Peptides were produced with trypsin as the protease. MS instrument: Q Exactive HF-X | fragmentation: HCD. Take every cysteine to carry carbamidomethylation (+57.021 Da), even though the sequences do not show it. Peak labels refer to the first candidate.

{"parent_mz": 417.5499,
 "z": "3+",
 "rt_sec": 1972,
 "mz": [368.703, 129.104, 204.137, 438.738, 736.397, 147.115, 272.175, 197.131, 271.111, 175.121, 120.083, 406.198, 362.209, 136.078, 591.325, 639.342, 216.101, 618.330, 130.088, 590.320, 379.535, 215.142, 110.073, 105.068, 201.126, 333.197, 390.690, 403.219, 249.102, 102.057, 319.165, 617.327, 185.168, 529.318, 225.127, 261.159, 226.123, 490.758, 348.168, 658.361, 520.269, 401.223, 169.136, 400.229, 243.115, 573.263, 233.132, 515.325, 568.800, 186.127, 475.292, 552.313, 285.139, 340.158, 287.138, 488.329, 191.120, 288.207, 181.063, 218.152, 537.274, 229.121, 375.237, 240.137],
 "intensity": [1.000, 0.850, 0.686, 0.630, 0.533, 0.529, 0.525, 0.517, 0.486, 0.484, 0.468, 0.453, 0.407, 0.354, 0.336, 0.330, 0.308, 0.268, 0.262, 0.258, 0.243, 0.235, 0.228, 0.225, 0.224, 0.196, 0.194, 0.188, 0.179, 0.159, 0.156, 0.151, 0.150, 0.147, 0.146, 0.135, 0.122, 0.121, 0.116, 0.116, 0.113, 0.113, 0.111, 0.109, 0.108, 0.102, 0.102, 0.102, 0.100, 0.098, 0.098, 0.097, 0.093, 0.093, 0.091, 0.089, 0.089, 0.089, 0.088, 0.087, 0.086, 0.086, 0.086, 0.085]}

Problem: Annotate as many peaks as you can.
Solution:
m/z 175.121: y1 +R
m/z 272.175: y2 +P
m/z 401.223: y3 +E
m/z 529.318: y4 +K
m/z 658.361: y5 +E
m/z 403.219: y6^2 +F
m/z 438.738: y7^2 +A
m/z 520.269: y8^2 +Y
m/z 568.800: y9^2 +P
m/z 379.535: y9^3
m/z 102.057: imm(E)
m/z 120.083: imm(F)
m/z 136.078: imm(Y)

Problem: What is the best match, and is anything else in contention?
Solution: NPYAFEKEPR (0.99)